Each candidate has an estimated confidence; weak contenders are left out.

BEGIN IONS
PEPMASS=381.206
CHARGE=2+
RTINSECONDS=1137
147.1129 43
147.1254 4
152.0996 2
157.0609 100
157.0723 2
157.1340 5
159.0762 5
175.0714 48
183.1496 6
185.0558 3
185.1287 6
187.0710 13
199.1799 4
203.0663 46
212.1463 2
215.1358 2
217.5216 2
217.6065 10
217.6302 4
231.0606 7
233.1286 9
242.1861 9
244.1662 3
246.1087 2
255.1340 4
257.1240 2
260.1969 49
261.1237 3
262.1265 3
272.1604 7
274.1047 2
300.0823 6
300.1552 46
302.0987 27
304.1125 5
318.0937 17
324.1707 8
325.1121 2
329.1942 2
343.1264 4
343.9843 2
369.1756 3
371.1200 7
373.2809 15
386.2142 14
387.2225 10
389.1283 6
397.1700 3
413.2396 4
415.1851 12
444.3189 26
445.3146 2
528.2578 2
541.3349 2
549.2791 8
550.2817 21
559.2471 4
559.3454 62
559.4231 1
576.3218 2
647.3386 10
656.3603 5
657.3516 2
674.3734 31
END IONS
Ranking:
* SDDALLK (prob. 99%)
Monoisotopic mass: 760.3967 Da; Matched intensity: 64%; Bond coverage: 6 of 6
Fragment assignments:
147.1129 y1
260.1969 y2
373.2809 y3
444.3189 y4
559.3454 y5
674.3734 y6
203.0663 b2
318.0937 b3
389.1283 b4
242.1861 y2-H2O
541.3349 y5-H2O
656.3603 y6-H2O
657.3516 y6-NH3
185.0558 b2-H2O
300.0823 b3-H2O
371.1200 b4-H2O
175.0714 a2
157.1340 internal AL-CO
159.0762 internal DA-CO
185.1287 internal AL
187.0710 internal DA
231.0606 internal DD
300.1552 internal DAL
302.0987 internal DDA
413.2396 internal DALL
415.1851 internal DDAL

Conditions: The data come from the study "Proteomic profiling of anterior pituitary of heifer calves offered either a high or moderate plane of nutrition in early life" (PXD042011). The sample under study is from Bos taurus. Recorded for this sample: material: anterior pituitary; time: 21 weeks of age. enzyme=trypsin. The instrument in this experiment was Q Exactive HF; ions were fragmented by HCD.